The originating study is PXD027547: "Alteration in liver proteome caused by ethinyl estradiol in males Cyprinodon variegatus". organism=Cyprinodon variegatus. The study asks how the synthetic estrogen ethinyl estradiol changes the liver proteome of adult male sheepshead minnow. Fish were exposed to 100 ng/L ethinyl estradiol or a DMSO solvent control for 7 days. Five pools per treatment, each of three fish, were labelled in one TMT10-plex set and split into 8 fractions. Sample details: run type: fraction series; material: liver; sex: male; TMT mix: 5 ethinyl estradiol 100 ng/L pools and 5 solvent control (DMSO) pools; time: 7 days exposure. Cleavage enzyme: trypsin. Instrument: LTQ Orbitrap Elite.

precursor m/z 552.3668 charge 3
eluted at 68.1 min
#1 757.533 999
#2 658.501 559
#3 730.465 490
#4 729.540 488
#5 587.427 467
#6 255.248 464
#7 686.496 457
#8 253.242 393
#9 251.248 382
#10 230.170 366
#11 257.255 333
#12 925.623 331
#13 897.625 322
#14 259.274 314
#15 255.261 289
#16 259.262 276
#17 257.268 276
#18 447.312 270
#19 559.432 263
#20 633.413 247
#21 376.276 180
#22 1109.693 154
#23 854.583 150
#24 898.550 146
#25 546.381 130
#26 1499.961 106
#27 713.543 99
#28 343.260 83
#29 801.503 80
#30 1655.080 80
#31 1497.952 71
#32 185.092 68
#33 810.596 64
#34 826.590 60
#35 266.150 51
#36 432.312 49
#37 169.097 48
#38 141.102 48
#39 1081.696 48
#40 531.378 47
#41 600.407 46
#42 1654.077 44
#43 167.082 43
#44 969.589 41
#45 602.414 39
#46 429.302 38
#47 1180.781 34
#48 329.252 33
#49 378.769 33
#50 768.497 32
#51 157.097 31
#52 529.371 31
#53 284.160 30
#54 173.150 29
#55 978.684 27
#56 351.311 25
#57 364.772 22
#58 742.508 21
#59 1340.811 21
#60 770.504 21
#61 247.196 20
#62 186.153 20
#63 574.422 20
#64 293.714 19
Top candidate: (+229.16)-K(+229.16)VAPAPSVAK(+229.16) - 99%
Molecular formula: C68[13C]12H138N15[15N]3O18
Calculated mass: 1654.0750 Da
Precursor mass error: +2.1 ppm
Explained intensity: 62%
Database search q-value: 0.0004
Marked peaks: {"141.102": "int(AP-CO)", "157.097": "int(PS-CO)", "167.082": "int(PS-H2O)", "169.097": "int(AP)", "185.092": "int(PS)", "230.170": "whole tag", "266.150": "int(PAP)", "284.160": "int(PSV)", "376.276": "y1", "429.302": "y2-H2O", "447.312": "y2", "546.381": "y3", "559.432": "a1", "587.427": "b1", "633.413": "y4", "658.501": "a2", "686.496": "b2", "729.540": "a3", "730.465": "y5", "757.533": "b3", "801.503": "y6", "826.590": "a4", "854.583": "b4", "897.625": "a5", "898.550": "y7", "925.623": "b5", "969.589": "y8", "1655.080": "parent"}